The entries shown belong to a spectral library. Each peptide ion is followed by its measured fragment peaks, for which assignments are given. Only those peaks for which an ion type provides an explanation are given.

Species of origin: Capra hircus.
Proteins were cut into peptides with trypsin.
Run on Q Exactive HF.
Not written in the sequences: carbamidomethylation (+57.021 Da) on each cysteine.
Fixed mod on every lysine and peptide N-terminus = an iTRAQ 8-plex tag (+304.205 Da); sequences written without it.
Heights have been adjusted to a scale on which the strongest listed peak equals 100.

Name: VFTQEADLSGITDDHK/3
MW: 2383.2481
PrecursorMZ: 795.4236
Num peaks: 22
101.071 17 imm Q
102.055 13 imm E
110.071 40 imm H
230.114 17 int. TQ
294.691 25 y(2)^2
305.209 37 whole tag
404.278 100 b(1)
451.314 62 y(1)
460.238 15 y(5)^2
551.347 42 b(2)
588.373 51 y(2)
634.380 13 b(3)-H2O
652.395 18 b(3)
703.403 15 y(3)
780.452 29 b(4)
818.430 12 y(4)
909.490 21 b(5)
919.474 22 y(5)
980.535 10 b(6)
1089.589 12 y(7)
1095.557 49 b(7)
1176.603 12 y(8)
Estimated confidence: 0.99

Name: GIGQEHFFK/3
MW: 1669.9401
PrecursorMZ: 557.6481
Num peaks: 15
101.071 5 imm Q
102.055 6 imm E
110.071 100 imm H
305.210 8 whole tag
362.230 14 b(1)
447.320 5 a(2)
451.315 16 y(1)
463.751 6 b(6)^2
475.314 11 b(2)
532.336 8 b(3)
598.383 10 y(2)
660.394 12 b(4)
745.452 5 y(3)
761.440 5 a(5)
789.435 15 b(5)
Estimated confidence: 0.90

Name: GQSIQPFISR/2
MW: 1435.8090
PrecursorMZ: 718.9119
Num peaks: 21
101.071 27 imm Q
112.087 20 imm R-NH3
175.119 92 y(1)
245.127 89 y(2)-NH3
262.151 27 y(2)
358.212 46 y(3)-NH3
362.229 66 b(1)
462.289 20 a(2)
490.290 40 b(2)
559.312 40 b(3)-H2O
577.319 57 b(3)
602.331 40 y(5)-NH3
619.355 100 y(5)
662.411 20 a(4)
690.400 30 b(4)
730.388 20 y(6)-NH3
747.411 35 y(6)
818.461 73 b(5)
860.495 29 y(7)
947.532 51 y(8)
1075.597 25 y(9)
Estimated confidence: 0.99